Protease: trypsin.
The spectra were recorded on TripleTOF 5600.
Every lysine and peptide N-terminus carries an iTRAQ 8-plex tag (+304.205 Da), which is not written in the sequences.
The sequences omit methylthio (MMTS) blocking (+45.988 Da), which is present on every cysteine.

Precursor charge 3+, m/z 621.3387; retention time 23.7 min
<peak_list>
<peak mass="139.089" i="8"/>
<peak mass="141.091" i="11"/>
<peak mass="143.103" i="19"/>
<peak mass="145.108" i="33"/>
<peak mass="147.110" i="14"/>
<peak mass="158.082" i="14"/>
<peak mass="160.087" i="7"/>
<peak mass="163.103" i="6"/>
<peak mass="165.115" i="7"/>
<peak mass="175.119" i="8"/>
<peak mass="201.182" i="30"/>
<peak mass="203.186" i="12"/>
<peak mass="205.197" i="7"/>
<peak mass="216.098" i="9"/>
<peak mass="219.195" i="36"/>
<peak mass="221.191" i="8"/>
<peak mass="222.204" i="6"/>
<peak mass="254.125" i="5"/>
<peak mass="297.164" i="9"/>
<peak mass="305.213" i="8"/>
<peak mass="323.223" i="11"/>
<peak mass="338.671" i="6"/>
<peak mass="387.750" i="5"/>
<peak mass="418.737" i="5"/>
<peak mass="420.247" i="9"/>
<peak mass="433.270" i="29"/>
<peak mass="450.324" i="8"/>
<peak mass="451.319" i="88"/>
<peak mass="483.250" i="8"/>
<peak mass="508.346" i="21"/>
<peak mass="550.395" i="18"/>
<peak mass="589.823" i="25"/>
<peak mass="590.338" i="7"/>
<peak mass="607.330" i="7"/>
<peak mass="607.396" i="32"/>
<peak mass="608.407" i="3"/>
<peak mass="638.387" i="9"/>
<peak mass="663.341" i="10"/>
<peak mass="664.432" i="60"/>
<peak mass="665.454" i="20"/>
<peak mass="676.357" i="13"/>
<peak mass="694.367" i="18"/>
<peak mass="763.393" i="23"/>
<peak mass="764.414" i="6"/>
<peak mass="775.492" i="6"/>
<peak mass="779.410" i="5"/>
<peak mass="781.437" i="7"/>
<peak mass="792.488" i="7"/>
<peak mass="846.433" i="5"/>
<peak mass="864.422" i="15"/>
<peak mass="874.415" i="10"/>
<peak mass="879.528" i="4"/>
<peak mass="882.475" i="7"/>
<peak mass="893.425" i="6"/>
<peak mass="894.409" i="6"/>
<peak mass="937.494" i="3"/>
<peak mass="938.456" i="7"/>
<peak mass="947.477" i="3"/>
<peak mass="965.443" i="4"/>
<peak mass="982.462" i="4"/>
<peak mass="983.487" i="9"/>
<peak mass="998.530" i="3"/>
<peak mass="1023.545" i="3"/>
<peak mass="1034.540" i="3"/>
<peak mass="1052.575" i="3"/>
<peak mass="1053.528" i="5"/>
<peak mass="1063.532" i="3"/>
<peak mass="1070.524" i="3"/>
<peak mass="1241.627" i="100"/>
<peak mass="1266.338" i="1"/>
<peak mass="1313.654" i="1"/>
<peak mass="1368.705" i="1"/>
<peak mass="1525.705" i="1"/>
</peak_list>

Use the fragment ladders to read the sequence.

A neutral mass of 1860.994 Da follows from the precursor at m/z 621.3387 with charge 3+.

Take water plus a proton (19.018) as the start and read the y series from the C-terminus:
y1 451.319: +432.301 = K(+304.21)
y2 550.395: +99.076 = V
y? 664.432: +114.037 = tentatively N, or G + G
y? 792.488: +128.056 = Q
y? 879.528: +87.040 = S
Step from the final y ion to the whole peptide (MH+): 982.47 = an unread stretch

b series | from N-terminus | start H+ (1.007):
b1 433.270: +432.263 = Q with the terminal +304.21
b3 607.330: +174.060 = tentatively S + S
b4 694.367: +87.037 = S
b? 983.487: +289.120 = an unread stretch
b? 1070.524: +87.037 = S

These singly charged ions give only part of the sequence: Q(174.060 Da)S(289.120 Da)SQ(114.037 Da)VK.

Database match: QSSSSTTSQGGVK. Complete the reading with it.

- SS: calculated 174.064, observed 174.060
- STT: calculated 289.127, observed 289.120
- GG: calculated 114.043, observed 114.037
Its calculated mass is 1861.000 Da, and the precursor gives 1860.994.

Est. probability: 99%
Fragment ions:
ion	m/z
tag ion	305.213
b1	433.270
y1	451.319
y2	550.395
b3	607.330
y3	607.396
y11-NH3++	663.341
y4	664.432
b4-H2O	676.357
b4	694.367
b5-H2O	763.393
y5	792.488
b6-H2O	864.422
y6	879.528
b7	983.487
b8	1070.524